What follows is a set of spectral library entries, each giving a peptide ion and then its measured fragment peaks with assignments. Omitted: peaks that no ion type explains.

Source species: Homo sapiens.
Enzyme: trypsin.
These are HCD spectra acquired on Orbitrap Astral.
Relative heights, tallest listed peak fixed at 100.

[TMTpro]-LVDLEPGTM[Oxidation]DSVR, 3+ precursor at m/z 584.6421
158.0915 (6) [y1-NH3]
175.1198 (13) [y1]
305.2151 (20) [whole tag]
361.2182 (21) [y3]
382.1729 (9) [y7-H2O 2+]
390.3031 (7) [a1]
391.1793 (8) [y7 2+]
407.7075 (6) [y8-CH4SO 2+]
418.2971 (38) [b1]
439.7047 (17) [y8 2+]
517.3657 (10) [b2]
632.3909 (100) [b3]
660.3279 (9) [y6-CH4SO]
717.3486 (10) [y7-CH4SO]
717.4828 (5) [a4]
745.4819 (24) [b4]
781.3489 (9) [y7]
814.4034 (59) [y8-CH4SO]
846.5208 (16) [a5]
874.5237 (39) [b5]
878.4009 (28) [y8]
Match probability: 85%
Alternatives: [TMTpro]-LVDLEP[Oxidation]GTMDSVR (15%)

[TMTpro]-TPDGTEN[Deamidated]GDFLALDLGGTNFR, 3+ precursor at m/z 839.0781
120.0804 (100) [imm. F]
175.1198 (17) [y1]
213.0863 (7) [internal PD]
288.0809 (31) [internal N[Deamidated]GD]
300.1537 (15) [internal ALD]
305.2132 (12) [whole tag]
322.1907 (8) [y2]
378.2667 (6) [a1]
406.2601 (55) [b1]
500.1976 (10) [internal PDGTE]
594.2977 (6) [y5]
618.3428 (16) [b3]
651.3214 (56) [y6]
675.3719 (20) [b4]
747.3752 (10) [y7-NH3]
758.3989 (13) [b5-H2O]
764.4048 (60) [y7]
776.4113 (32) [b5]
879.4266 (29) [y8]
905.4526 (39) [b6]
992.5073 (30) [y9]
993.5167 (30) [y9 13C]
1063.5477 (39) [y10]
1176.6396 (11) [y11]
1192.5273 (24) [b9]
1339.5930 (13) [b10]
Match probability: 90%